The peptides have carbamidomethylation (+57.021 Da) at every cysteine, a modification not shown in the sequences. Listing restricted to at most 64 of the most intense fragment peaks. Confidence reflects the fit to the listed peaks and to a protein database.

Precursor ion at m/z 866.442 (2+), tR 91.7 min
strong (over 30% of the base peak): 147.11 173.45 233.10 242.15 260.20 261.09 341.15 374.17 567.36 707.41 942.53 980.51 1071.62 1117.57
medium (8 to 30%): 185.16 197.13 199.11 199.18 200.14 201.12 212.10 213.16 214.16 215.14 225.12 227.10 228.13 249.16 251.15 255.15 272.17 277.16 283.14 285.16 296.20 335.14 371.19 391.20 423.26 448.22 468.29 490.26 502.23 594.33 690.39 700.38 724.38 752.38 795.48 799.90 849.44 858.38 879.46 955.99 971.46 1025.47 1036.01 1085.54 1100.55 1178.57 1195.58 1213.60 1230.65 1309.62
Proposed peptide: MELQLHTGDIGNYLK [99%]
Modified residues: none
Formula: C76H122N20O24S
Calculated mass: 1730.8662 Da
Bond coverage: 12 of 14
Species: Fusobacterium nucleatum
Peaks accounted for: 147.11 y1, 214.16 LQ-CO internal, 233.10 a2, 242.15 LQ internal, 249.16 YL-CO internal, 251.15 LH internal, 260.20 y2, 261.09 b2, 277.16 YL internal, 285.16 IGN internal, 335.14 GNY internal, 371.19 ELQ internal, 374.17 b3, 423.26 y3, 448.22 IGNY internal, 502.23 b4, 594.33 y5, 707.41 y6, 724.38 a6, 752.38 b6, 879.46 y8, 980.51 y9, 1025.47 b9, 1100.55 y10-NH3, 1117.57 y10, 1195.58 b11, 1230.65 y11, 1309.62 b12

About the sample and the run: Sample species: Fusobacterium nucleatum subsp. nucleatum ATCC 23726. Experimental condition: strain: ATCC 23726; material: cells; genome: NZ_CP028109.1. For digestion, trypsin was used. Recorded with HCD fragmentation (instrument: Orbitrap Fusion).